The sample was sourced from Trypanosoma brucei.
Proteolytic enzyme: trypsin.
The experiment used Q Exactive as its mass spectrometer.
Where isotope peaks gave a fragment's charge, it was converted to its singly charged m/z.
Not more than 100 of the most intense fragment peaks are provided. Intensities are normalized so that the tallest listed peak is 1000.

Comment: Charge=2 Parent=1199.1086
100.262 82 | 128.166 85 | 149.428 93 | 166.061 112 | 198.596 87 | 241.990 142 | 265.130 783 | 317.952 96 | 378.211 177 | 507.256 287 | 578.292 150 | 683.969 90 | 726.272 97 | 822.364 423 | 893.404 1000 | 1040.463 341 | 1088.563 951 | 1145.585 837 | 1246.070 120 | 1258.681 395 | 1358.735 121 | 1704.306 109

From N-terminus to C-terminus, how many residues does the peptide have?
Number of residues: 22.

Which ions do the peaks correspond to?
166.061 [b1], 265.130 [b2], 378.211 [b3], 507.256 [b4], 578.292 [b5], 822.364 [b7], 893.404 [b8], 1040.463 [b9], 1088.563 [y10], 1145.585 [y11], 1258.681 [y12]

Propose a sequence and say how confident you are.
[Formyl]-HVLEADEAFVLGPPPASTSYLR, probability 90%

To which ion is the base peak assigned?
At m/z 893.404 the ion is b8, which denotes the first 8 residues (HVLEADEA), charge 1+.

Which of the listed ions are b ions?
b1, b2, b3, b4, b5, b7, b8 and b9.

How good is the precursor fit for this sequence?
Since the calculated m/z is 1199.1079, the error works out to +0.6 ppm.